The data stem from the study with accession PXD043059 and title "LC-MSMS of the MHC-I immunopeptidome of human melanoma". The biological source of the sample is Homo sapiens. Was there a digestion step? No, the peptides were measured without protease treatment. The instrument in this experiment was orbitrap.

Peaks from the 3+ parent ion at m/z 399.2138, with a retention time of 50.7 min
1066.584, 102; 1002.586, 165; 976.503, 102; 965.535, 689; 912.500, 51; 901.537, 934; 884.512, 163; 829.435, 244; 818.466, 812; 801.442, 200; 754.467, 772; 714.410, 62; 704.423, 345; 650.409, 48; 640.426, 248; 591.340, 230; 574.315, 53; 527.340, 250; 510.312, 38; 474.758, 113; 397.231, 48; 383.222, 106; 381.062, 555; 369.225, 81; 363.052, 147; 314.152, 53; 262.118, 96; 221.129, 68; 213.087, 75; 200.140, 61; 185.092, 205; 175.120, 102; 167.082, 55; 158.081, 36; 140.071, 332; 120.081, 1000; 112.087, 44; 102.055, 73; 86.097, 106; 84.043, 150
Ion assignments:
  175.120 y(1)
  591.340 y(4)
  704.423 y(5)
  818.466 y(6)
  965.535 y(7)
  1066.584 y(8)
  527.340 y(4)-CH4SO
  574.315 y(4)-NH3
  640.426 y(5)-CH4SO
  754.467 y(6)-CH4SO
  801.442 y(6)-NH3
  901.537 y(7)-CH4SO
  474.758 y(7)-NH3^2
  1002.586 y(8)-CH4SO
  213.087 b(2)-H2O
  102.055 a(1)
  262.118 internal FN
  84.043 E-H2O immonium
  86.097 L/I immonium
  112.087 R-NH3 immonium
  120.081 F immonium
First choice: ETFNIIM[+15.9949]RR, probability 99%
PTMs: oxidation on M7; Molecular formula: C51H86N16O15S; Error: +1.4 ppm; Explained intensity: 73%; Cleavages seen: 6 of 8; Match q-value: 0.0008; Protein match: RNA helicase aquarius (AQR, O60306); Position in protein: 651-659; Protein's organism: Homo sapiens